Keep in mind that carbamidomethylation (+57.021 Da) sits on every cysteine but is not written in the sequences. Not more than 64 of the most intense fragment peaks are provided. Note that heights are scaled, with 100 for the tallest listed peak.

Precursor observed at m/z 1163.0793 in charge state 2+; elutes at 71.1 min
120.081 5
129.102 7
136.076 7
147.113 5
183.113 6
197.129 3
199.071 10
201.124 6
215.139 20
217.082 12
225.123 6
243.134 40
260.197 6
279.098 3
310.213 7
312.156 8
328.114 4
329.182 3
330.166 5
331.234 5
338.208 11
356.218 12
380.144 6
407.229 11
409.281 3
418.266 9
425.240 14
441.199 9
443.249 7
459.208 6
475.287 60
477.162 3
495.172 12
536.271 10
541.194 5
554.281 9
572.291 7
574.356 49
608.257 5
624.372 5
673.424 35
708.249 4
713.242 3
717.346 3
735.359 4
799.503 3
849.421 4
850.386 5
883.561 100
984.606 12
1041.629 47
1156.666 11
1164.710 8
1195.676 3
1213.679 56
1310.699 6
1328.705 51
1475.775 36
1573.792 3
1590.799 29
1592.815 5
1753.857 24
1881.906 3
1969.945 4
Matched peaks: 147.113 -> y1 +K | 260.197 -> y2 +L | 331.234 -> y3 +A | 418.266 -> y4 +S | 475.287 -> y5 +G | 574.356 -> y6 +V | 673.424 -> y7 +V | 883.561 -> y9 +PI | 984.606 -> y10 +T | 1041.629 -> y11 +G | 1156.666 -> y12 +D | 1213.679 -> y13 +G | 1328.705 -> y14 +D | 1475.775 -> y15 +F | 1590.799 -> y16 +D | 1753.857 -> y17 +Y | 1969.945 -> y19 +SE | 243.134 -> b2 +EL | 356.218 -> b3 +L | 443.249 -> b4 +S | 572.291 -> b5 +E | 735.359 -> b6 +Y | 850.386 -> b7 +D | 129.102 -> y1-H2O | 1195.676 -> y13-H2O | 1310.699 -> y14-H2O | 225.123 -> b2-H2O | 338.208 -> b3-H2O | 425.240 -> b4-H2O | 554.281 -> b5-H2O | 717.346 -> b6-H2O | 215.139 -> a2 | 183.113 -> int LS-H2O | 199.071 -> int SE-H2O | 201.124 -> int LS | 217.082 -> int SE | 279.098 -> int YD | 310.213 -> int PIV | 312.156 -> int LSE-H2O | 329.182 -> int GSAL | 330.166 -> int LSE | 380.144 -> int SEY | 409.281 -> int PIVV | 495.172 -> int SEYD | 541.194 -> int YDFD | 120.081 -> Imm-F | 136.076 -> Imm-Y
Plausible peptides: {"ELLSEYDFDGDGTPIVVGSALK": "99%"}
Calculated mass: 2324.1424 Da
Precursor mass error: +0.7 ppm
Share of listed intensity explained: 90%
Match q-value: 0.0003
Precursor neutral mass: 2324.144 Da
Stretches of unproven order: E1-L2, P14-I15

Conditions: The sample was digested using trypsin. MS/MS acquired on Orbitrap Exploris 480.